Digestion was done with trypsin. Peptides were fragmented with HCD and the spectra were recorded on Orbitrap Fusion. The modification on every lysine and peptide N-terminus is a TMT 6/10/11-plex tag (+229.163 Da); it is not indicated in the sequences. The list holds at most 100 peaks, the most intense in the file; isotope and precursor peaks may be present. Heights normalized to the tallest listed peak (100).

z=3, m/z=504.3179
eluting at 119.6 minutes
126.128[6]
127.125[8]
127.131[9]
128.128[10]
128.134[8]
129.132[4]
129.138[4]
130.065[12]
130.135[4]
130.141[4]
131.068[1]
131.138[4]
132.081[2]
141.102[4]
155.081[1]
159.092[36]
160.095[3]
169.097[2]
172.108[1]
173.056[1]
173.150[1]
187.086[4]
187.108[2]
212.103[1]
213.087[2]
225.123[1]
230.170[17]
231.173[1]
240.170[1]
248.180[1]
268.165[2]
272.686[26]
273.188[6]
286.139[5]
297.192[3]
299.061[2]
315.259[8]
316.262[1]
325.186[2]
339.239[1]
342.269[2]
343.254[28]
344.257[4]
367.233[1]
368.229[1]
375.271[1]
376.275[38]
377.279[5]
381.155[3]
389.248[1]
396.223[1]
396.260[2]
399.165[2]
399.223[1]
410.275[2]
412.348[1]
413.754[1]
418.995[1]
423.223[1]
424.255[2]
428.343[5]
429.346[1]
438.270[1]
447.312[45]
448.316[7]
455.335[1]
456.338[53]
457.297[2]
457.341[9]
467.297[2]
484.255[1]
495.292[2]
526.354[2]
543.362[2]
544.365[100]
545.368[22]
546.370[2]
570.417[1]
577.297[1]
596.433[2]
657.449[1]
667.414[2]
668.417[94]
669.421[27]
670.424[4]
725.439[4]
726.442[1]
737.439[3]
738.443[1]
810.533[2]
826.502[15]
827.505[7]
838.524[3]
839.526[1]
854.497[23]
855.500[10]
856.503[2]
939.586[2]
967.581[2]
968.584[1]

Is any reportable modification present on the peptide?
Nope.

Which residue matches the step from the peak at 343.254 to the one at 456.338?
Gap 113.084: leucine or isoleucine (L/I), residue mass 113.084.

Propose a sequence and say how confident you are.
IIPDWLPAK, 0.99

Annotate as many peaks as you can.
m/z 126.128: reporter ion
m/z 127.125: reporter ion
m/z 127.131: reporter ion
m/z 128.128: reporter ion
m/z 128.134: reporter ion
m/z 129.132: reporter ion
m/z 129.138: reporter ion
m/z 130.135: reporter ion
m/z 130.141: reporter ion
m/z 131.138: reporter ion
m/z 141.102: internal PA-28
m/z 159.092: immonium W
m/z 160.095: immonium W iso1
m/z 169.097: internal PA
m/z 213.087: internal PD
m/z 230.170: tag ion
m/z 231.173: tag ion iso1
m/z 272.686: y3^2
m/z 273.188: y3^2 iso1
m/z 315.259: a1
m/z 316.262: a1 iso1
m/z 343.254: b1
m/z 344.257: b1 iso1
m/z 376.275: y1
m/z 377.279: y1 iso1
m/z 399.165: internal PDW
m/z 413.754: y5-17^2
m/z 428.343: a2
m/z 429.346: a2 iso1
m/z 447.312: y2
m/z 448.316: y2 iso1
m/z 456.338: b2
m/z 457.341: b2 iso1
m/z 526.354: y3-18
m/z 544.365: y3
m/z 545.368: y3 iso1
m/z 546.370: y3 iso2
m/z 657.449: y4
m/z 668.417: b4
m/z 669.421: b4 iso1
m/z 670.424: b4 iso2
m/z 826.502: y5-17
m/z 827.505: y5-17 iso1
m/z 854.497: b5
m/z 855.500: b5 iso1
m/z 856.503: b5 iso2
m/z 939.586: a6
m/z 967.581: b6
m/z 968.584: b6 iso1